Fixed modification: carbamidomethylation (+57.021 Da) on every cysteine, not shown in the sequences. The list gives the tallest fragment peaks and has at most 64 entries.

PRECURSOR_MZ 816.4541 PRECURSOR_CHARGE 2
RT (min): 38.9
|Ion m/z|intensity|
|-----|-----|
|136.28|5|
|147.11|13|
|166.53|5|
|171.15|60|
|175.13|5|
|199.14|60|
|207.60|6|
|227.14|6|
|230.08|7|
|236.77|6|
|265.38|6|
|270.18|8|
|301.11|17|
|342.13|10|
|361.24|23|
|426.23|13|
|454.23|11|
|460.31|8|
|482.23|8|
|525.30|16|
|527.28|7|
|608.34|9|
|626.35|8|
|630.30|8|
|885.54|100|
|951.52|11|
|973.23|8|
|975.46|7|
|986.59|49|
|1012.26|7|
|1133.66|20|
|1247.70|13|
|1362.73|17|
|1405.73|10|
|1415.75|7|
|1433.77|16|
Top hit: VVADNFTPTNLVTIK
Estimated probability: 99%
Modifications: none; Mass error: +0.4 ppm; Cleavages seen: 9 of 14; Protein match: Conserved repeat domain protein (Fjoh_1645, A5FJE8); Measured neutral mass: 1630.894 Da
Assigned peaks: y1 (147.11), y3 (361.24), y4 (460.31), y8 (885.54), y9 (986.59), y10 (1133.66), y11 (1247.70), y12 (1362.73), y13 (1433.77), b2 (199.14), b3 (270.18), y13-H2O (1415.75), b5-NH3 (482.23), a2 (171.15), internal DN (230.08), internal ADN (301.11), internal PTNL (426.23), internal PTNLV (525.30), internal PTNLVT (626.35)

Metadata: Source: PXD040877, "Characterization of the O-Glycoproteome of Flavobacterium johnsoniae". The biological material was derived from Flavobacterium johnsoniae UW101. Conditions of this sample: strain: UW101; extract: SDS-PAGE gel bands, trypsin digest. The enzyme used for digestion was trypsin. Analysis was carried out on Orbitrap Fusion Lumos.